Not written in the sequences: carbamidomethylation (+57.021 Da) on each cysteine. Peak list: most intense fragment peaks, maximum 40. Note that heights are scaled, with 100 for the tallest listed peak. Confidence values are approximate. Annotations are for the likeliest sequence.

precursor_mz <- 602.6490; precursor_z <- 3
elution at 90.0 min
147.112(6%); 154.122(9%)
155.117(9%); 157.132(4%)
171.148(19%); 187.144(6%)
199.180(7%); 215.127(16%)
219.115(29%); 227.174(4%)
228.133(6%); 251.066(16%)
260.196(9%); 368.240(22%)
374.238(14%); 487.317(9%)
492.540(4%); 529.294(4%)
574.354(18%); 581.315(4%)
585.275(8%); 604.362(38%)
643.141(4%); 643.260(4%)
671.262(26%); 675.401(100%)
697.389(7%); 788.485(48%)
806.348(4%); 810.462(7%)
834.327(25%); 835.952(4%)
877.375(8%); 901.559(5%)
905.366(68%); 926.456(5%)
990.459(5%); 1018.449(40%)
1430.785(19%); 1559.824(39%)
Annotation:
m/z 147.112: y1
m/z 199.180: int(LL-28)
m/z 219.115: a2
m/z 227.174: int(LL)
m/z 228.133: int(LN)
m/z 260.196: y2
m/z 374.238: y3
m/z 487.317: y4
m/z 574.354: y5
m/z 581.315: p-64(3+)
m/z 671.262: b6
m/z 675.401: y6
m/z 788.485: y7
m/z 834.327: b7
m/z 877.375: a8
m/z 905.366: b8
m/z 990.459: a9
m/z 1018.449: b9
m/z 1559.824: y14
Sequence: M[Oxidation]VETTAYALLTSLNLK and a sodium ion in place of a proton (+21.982 Da), position not fixed by the fragments (90%)
Precursor neutral mass: 1804.925 Da

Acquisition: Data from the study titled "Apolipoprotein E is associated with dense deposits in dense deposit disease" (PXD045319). The material is from Homo sapiens. Digested with trypsin.